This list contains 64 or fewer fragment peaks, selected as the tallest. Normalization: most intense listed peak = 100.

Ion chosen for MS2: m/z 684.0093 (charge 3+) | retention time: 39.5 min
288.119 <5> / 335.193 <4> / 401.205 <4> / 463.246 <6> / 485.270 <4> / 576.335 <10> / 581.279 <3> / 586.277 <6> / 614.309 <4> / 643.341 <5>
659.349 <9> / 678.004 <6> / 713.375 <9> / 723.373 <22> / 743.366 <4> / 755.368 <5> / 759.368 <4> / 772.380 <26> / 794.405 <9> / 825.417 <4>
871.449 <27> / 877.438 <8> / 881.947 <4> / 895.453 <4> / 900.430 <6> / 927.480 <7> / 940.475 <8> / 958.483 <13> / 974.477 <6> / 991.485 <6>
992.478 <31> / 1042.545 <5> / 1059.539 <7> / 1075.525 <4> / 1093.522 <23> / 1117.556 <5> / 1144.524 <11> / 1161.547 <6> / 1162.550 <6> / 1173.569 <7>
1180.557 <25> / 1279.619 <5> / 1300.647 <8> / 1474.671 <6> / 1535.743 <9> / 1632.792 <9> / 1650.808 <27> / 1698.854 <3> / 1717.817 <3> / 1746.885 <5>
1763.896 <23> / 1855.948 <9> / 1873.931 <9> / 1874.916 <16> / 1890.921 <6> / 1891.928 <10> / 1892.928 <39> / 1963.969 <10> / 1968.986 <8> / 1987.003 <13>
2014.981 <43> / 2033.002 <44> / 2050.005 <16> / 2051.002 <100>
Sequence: SAELNKEVSTNT[-18.0106]AM[+15.9949]IQTSK
Probability: 80%
Other contenders: SAELNKEVST[-18.0106]NTAM[+15.9949]IQTSK 10%
Positional isomers that this scan does not fully resolve.
From protein: Keratin, type I cytoskeletal 13 (KRT13, P13646) | Location: 300-318 | Species: Homo sapiens
Ions assigned under the best match:
288.119 <5> = b3 / 335.193 <4> = y3 / 401.205 <4> = b4 / 463.246 <6> = y4 / 485.270 <4> = internal-ELNK / 576.335 <10> = y5 / 581.279 <3> = y11-H2O 2+ / 586.277 <6> = n/a / 614.309 <4> = n/a / 643.341 <5> = b6
659.349 <9> = n/a / 678.004 <6> = precursor-H2O 3+ / 713.375 <9> = n/a / 723.373 <22> = y6 / 743.366 <4> = n/a / 755.368 <5> = b7-NH3 / 759.368 <4> = n/a / 772.380 <26> = b7 / 794.405 <9> = y7 / 825.417 <4> = y15 2+
871.449 <27> = b8 / 877.438 <8> = y8 / 881.947 <4> = y16 2+ / 895.453 <4> = n/a / 900.430 <6> = b17-NH3 2+ / 927.480 <7> = n/a / 940.475 <8> = b9-H2O / 958.483 <13> = b9 / 974.477 <6> = y9-NH3 / 991.485 <6> = y9
992.478 <31> = n/a / 1042.545 <5> = n/a / 1059.539 <7> = b10 / 1075.525 <4> = y10-NH3 / 1093.522 <23> = n/a / 1117.556 <5> = n/a / 1144.524 <11> = n/a / 1161.547 <6> = y11-H2O / 1162.550 <6> = y11-NH3 / 1173.569 <7> = b11
1180.557 <25> = n/a / 1279.619 <5> = n/a / 1300.647 <8> = n/a / 1474.671 <6> = b14 / 1535.743 <9> = y14 / 1632.792 <9> = y15-NH3 / 1650.808 <27> = n/a / 1698.854 <3> = n/a / 1717.817 <3> = n/a / 1746.885 <5> = n/a
1763.896 <23> = n/a / 1855.948 <9> = n/a / 1873.931 <9> = y17-H2O / 1874.916 <16> = y17-NH3 / 1890.921 <6> = n/a / 1891.928 <10> = y17 / 1892.928 <39> = n/a / 1963.969 <10> = n/a / 1968.986 <8> = n/a / 1987.003 <13> = n/a
2014.981 <43> = n/a / 2033.002 <44> = n/a / 2050.005 <16> = precursor / 2051.002 <100> = n/a

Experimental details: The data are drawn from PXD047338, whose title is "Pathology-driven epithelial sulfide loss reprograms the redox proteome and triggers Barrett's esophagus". Material from Homo sapiens was analysed. The study examines protein persulfidation and total proteome changes in esophageal epithelium across healthy squamous, reflux-exposed (GERD) and metaplastic (Barrett's esophagus) tissue from patients. Experimental models altering hydrogen sulfide levels are also used. Experimental condition: material: esophageal biopsy. Digest: trypsin. The experiment used timsTOF Pro 2 as its mass spectrometer.